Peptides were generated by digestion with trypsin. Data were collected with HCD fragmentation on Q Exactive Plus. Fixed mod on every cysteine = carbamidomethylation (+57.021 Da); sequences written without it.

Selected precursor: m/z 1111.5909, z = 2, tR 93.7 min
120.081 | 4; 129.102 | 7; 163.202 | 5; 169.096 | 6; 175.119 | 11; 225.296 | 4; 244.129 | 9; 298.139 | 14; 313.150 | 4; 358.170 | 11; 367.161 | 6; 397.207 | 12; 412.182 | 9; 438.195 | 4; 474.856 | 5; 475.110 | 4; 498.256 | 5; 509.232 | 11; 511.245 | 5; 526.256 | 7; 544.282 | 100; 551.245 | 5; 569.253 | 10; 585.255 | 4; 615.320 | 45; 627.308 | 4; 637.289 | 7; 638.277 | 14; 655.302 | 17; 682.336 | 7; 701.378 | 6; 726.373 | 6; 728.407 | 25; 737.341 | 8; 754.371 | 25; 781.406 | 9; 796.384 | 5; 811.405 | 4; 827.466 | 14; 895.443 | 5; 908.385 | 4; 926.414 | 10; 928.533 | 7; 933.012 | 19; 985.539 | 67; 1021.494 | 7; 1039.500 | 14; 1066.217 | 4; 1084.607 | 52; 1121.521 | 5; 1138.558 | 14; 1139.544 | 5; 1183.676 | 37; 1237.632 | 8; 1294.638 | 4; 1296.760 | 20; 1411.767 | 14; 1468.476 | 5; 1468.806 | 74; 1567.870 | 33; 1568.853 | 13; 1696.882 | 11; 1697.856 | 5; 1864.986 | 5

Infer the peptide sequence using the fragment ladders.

At charge 2+, a precursor m/z of 1111.5909 gives a neutral mass of 2221.167 Da.

y series | from C-terminus | start H2O + H+ (19.018):
y1 175.119: +156.101 = R
y ion 544.282: +369.163 = a gap that this step does not resolve
y ion 615.320: +71.038 = A
y ion 728.407: +113.087 = L/I
y ion 827.466: +99.059 = V
y ion 928.533: +101.067 = T
y ion 985.539: +57.006 = G
y ion 1084.607: +99.068 = V
y ion 1183.676: +99.069 = V
y ion 1296.760: +113.084 = L/I
y ion 1468.806: +172.046 = a gap (could be D + G, in either order)
y ion 1567.870: +99.064 = V
y ion 1864.986: +297.116 = a gap that this step does not resolve
Last y ion to MH+: 357.19 = a gap that this step does not resolve

b series from the N-terminal end, starting value H+ (1.007):
b ion 244.129: +243.122 = a gap (could be D + K, or R + S, in either order)
b ion 358.170: +114.041 = N
b ion 526.256: +168.086 = a gap (could be A + P, in either order)
b ion 655.302: +129.046 = E
b ion 754.371: +99.069 = V
b ion 811.405: +57.034 = G
b ion 926.414: +115.009 = D
b ion 1039.500: +113.086 = L/I
b ion 1138.558: +99.058 = V
b ion 1237.632: +99.074 = V
b ion 1294.638: +57.006 = G

Result: [gap 243.122]N[gap 168.086]EVGDLVVGTVLA[gap 369.163]R, incomplete where a mass is shown. L stands for leucine or isoleucine, which have the same mass.

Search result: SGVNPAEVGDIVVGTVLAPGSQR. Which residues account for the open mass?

Gap 243.122 -> SGV (243.122)
Gap 168.086 -> PA (168.090)
Gap 369.163 -> PGSQ (369.165)
Peptide mass: 2221.170 Da (calculated).

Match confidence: 99%
Marked peaks:
ion	m/z
int PA	169.096
y1	175.119
b3	244.129
int PAE	298.139
int APGS	313.150
b4	358.170
int PAEV	397.207
int NPAE	412.182
b5-NH3	438.195
b6-NH3	509.232
b6	526.256
y5	544.282
int PAEVGD	569.253
y6	615.320
a7	627.308
b7-H2O	637.289
b7-NH3	638.277
b7	655.302
a8	726.373
y7	728.407
b8-NH3	737.341
b8	754.371
b9	811.405
y8	827.466
b10	926.414
y9	928.533
y19²⁺	933.012
y10	985.539
b11-H2O	1021.494
b11	1039.500
y11	1084.607
b12	1138.558
y12	1183.676
b13	1237.632
b14	1294.638
y13	1296.760
y14	1411.767
y15	1468.806
y16	1567.870
y19	1864.986